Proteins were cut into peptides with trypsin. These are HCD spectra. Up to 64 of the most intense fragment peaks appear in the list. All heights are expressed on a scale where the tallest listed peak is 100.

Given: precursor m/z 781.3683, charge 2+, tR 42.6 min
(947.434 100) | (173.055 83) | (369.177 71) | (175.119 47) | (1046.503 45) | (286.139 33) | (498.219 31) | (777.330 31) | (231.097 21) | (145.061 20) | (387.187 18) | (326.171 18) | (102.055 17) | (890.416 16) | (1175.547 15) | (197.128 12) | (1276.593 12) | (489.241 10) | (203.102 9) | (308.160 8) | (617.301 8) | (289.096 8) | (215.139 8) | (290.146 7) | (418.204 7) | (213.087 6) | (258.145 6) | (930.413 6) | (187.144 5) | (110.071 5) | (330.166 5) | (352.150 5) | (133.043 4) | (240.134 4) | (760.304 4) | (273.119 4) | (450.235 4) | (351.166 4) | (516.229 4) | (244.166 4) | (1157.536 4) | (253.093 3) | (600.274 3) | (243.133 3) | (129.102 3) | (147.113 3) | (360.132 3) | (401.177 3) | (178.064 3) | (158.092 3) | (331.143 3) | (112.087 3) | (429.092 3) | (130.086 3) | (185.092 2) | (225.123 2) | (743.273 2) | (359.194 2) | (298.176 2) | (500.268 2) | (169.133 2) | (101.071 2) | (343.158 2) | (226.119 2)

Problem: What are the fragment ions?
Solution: 101.071 is immonium Q, 102.055 is immonium E, 112.087 is immonium R-NH3, 133.043 is immonium C(cam), 145.061 is a1, 158.092 is y1-NH3, 173.055 is b1, 175.119 is y1, 187.144 is int(IT-CO), 197.128 is int(IT-H2O), 203.102 is int(TE-CO), 213.087 is int(TE-H2O), 215.139 is int(IT), 231.097 is int(TE), 258.145 is a2, 273.119 is y2-NH3, 286.139 is b2, 289.096 is int(C[Carbamidomethyl]Q), 290.146 is y2, 330.166 is int(TEV), 331.143 is int(GLC[Carbamidomethyl]), 359.194 is a3, 360.132 is int(C[Carbamidomethyl]QA), 369.177 is b3-H2O, 387.187 is b3, 401.177 is y3-NH3, 418.204 is y3, 489.241 is y4, 498.219 is b4-H2O, 516.229 is b4, 600.274 is y5-NH3, 617.301 is y5, 760.304 is y6-NH3, 777.330 is y6, 890.416 is y7, 930.413 is y8-NH3, 947.434 is y8, 1046.503 is y9, 1157.536 is y10-H2O, 1175.547 is y10, 1276.593 is y11

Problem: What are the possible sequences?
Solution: [Carbamyl]-EITEVGLC[Carbamidomethyl]QAQDR - high, 99%

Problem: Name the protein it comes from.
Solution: Polyunsaturated fatty acid lipoxygenase ALOX12 (ALOX12, P18054), residues 501 to 513.

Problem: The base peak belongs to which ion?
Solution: m/z 947.434 represents y8, namely the last 8 residues (GLCQAQDR), charge 1+.

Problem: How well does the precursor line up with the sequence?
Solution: The calculated m/z is 781.3674, so the error is +1.2 ppm.

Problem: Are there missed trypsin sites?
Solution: It has none.